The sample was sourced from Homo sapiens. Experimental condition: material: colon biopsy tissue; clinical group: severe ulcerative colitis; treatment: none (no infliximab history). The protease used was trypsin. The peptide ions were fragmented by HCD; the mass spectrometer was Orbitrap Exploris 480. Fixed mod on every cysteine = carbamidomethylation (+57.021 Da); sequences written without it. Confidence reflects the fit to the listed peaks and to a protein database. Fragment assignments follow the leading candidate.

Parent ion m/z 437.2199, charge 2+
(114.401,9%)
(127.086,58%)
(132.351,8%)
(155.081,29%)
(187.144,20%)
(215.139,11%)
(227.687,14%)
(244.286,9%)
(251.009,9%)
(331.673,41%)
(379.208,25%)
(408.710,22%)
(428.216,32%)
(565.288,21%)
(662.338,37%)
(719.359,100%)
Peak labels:
| m/z | ion |
|---|---|
| 379.208 | y3 +GFR |
| 565.288 | y4 +W |
| 662.338 | y5 +P |
| 331.673 | y5^2 |
| 719.359 | y6 +G |
| 408.710 | y7^2 +P |
| 155.081 | b2 +GP |
| 127.086 | a2 |
| 428.216 | p-H2O^2 |
Proposed sequence: GPGPWGFR (99%)
Modified residues: none; Formula: C42H56N12O9; Calculated mass: 872.4293 Da; Matched intensity: 82%; Bonds covered: 5 of 7; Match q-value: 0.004; Precursor neutral mass: 872.425 Da; Cleavage: one end was not made by the enzyme; Order not shown by the fragments: G6-R8